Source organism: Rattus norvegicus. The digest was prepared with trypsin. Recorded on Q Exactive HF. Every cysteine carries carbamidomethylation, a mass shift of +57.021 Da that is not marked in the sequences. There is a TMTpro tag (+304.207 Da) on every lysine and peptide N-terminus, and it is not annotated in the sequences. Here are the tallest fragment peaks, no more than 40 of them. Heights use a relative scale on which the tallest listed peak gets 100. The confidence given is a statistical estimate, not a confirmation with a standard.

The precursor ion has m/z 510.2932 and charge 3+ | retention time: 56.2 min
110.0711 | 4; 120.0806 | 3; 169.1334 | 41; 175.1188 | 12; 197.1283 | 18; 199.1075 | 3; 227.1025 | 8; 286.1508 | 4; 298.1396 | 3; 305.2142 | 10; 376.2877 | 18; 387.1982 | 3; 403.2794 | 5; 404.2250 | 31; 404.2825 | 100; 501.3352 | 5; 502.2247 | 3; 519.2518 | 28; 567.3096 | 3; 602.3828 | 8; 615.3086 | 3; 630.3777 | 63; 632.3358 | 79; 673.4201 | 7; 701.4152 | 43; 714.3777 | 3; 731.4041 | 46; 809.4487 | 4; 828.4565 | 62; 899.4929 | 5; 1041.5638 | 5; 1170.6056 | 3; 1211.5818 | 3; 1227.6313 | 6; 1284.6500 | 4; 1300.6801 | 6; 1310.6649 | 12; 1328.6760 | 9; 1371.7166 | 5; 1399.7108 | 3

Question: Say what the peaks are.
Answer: 404.2825 b1; 632.3358 y5; 630.3777 b3; 828.4565 y7; 731.4041 y6; 701.4152 b4; 169.1334 int(PV-CO); 404.2250 y3; 519.2518 y4; 376.2877 a1; 197.1283 int(PV); 175.1188 y1; 305.2142 tag ion; 227.1025 int(PE); 602.3828 a3; 673.4201 a4; 501.3352 b2; 899.4929 y8; 286.1508 y2-NH3; 199.1075 int(PE-CO); 298.1396 int(PEA); 502.2247 y4-NH3; 714.3777 y6-NH3; 615.3086 y5-NH3; 387.1982 y3-NH3

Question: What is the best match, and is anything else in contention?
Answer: VPEAPVIDTQR
Estimated confidence: very high

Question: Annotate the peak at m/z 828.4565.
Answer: The ion y7 accounts for m/z 828.4565: the last 7 residues (PVIDTQR), charge 1+.